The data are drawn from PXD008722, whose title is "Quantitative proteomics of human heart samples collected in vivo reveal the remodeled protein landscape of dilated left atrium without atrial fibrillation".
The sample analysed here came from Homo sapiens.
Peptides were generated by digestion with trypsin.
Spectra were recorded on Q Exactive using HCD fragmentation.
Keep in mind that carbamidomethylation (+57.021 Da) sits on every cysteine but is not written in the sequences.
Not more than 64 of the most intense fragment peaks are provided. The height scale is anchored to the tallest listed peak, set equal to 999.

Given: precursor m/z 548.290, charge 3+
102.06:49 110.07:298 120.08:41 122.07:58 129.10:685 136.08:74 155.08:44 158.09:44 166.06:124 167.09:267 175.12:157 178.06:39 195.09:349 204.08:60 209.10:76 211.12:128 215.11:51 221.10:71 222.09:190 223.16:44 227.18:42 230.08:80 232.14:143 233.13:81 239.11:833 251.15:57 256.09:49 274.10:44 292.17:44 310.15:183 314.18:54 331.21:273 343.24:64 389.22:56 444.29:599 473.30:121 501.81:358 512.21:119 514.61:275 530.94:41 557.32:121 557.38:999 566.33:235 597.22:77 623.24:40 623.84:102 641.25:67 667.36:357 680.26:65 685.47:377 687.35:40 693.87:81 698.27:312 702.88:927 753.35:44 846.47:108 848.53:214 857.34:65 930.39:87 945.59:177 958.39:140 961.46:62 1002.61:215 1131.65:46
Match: THASDEGPYKLIVGR [99%]
Elemental formula: C72H115N21O23 | Share of listed intensity explained: 78% | Bond coverage: 14 of 14 | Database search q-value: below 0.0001 | Species: Homo sapiens | Stretches of unproven order: none
Peak identities:
102.06 49 imm. E
110.07 298 imm. H
120.08 41 ?
122.07 58 ?
129.10 685 ?
136.08 74 imm. Y
155.08 44 int GP
158.09 44 y1-NH3+
166.06 124 ?
167.09 267 ?
175.12 157 y1+
178.06 39 ?
195.09 349 ?
204.08 60 ?
209.10 76 int HA
211.12 128 a2+
215.11 51 y2-NH3+
221.10 71 b2-H2O+
222.09 190 ?
223.16 44 ?
227.18 42 int LI
230.08 80 ?
232.14 143 y2+
233.13 81 ?
239.11 833 b2+
251.15 57 ?
256.09 49 int ASD-H2O
274.10 44 int ASD
292.17 44 int YK
310.15 183 b3+
314.18 54 y3-NH3+
331.21 273 y3+
343.24 64 y6++
389.22 56 int PYK
444.29 599 y4+
473.30 121 y8++
501.81 358 y9++
512.21 119 b5+
514.61 275 y14+++
530.94 41 ?
557.32 121 y10-H2O++
557.38 999 y5+
566.33 235 y10++
597.22 77 ?
623.24 40 b6-H2O+
623.84 102 y11++
641.25 67 b6+
667.36 357 y12++
680.26 65 b7-H2O+
685.47 377 y6+
687.35 40 ?
693.87 81 y13-H2O++
698.27 312 b7+
702.88 927 y13++
753.35 44 ?
846.47 108 ?
848.53 214 y7+
857.34 65 ?
930.39 87 a9+
945.59 177 y8+
958.39 140 b9+
961.46 62 ?
1002.61 215 y9+
1131.65 46 y10+